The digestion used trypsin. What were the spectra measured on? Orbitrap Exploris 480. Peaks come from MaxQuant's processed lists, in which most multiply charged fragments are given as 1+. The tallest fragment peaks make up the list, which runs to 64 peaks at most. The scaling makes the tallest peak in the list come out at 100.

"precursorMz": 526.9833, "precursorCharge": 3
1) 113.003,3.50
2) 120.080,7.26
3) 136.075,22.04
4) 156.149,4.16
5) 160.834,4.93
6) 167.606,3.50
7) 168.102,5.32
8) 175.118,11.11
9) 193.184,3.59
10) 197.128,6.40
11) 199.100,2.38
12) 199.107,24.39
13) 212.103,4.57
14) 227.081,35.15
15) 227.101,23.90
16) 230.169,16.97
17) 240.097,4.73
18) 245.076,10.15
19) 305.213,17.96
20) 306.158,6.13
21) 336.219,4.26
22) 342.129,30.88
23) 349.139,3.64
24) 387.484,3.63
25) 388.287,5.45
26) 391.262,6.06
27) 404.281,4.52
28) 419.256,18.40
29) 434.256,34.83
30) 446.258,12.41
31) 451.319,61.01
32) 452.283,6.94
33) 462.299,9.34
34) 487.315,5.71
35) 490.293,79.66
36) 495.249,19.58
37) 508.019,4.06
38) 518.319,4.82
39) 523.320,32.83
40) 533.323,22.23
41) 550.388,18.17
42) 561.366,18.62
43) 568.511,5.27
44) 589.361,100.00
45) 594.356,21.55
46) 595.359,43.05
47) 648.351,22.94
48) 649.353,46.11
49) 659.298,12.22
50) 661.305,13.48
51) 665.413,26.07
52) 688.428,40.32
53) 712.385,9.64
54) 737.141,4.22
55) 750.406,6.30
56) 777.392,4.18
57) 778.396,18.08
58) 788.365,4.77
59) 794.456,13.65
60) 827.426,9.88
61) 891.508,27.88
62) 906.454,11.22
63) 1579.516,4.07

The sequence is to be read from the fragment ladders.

Taking the precursor at m/z 526.9833 with its charge of 3+, we get a neutral mass of 1577.928 Da.

We read the y series from the C-terminus, starting from water plus a proton (19.018):
y1 451.319: +432.301 = K(+304.21)
y2 550.388: +99.069 = V
y3 665.413: +115.025 = D
y4 794.456: +129.043 = E
y5 891.508: +97.052 = P
Step from the final y ion to the whole peptide (MH+): 687.43 = a stretch of undetermined residues

The b-ion series, read from the N-terminus, with a start of 1.007 (one proton):
b1 419.256: +418.249 = N with the terminal +304.21
b2 490.293: +71.037 = A
b3 589.361: +99.068 = V
b4 688.428: +99.067 = V

Assigned peptide (tmtpro)-NAVVPEDVK(tmtpro), theoretical mass 1577.927 Da.

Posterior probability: 0.99
Interpreted peaks: [(197.128, "int. VP"), (199.107, "int. PE-28"), (227.101, "int. PE"), (245.076, "int. ED"), (305.213, "tag ion"), (342.129, "int. PED"), (391.262, "a1"), (419.256, "b1"), (446.258, "y5^2"), (451.319, "y1"), (462.299, "a2"), (490.293, "b2"), (550.388, "y2"), (561.366, "a3"), (589.361, "b3"), (665.413, "y3"), (688.428, "b4"), (794.456, "y4"), (891.508, "y5")]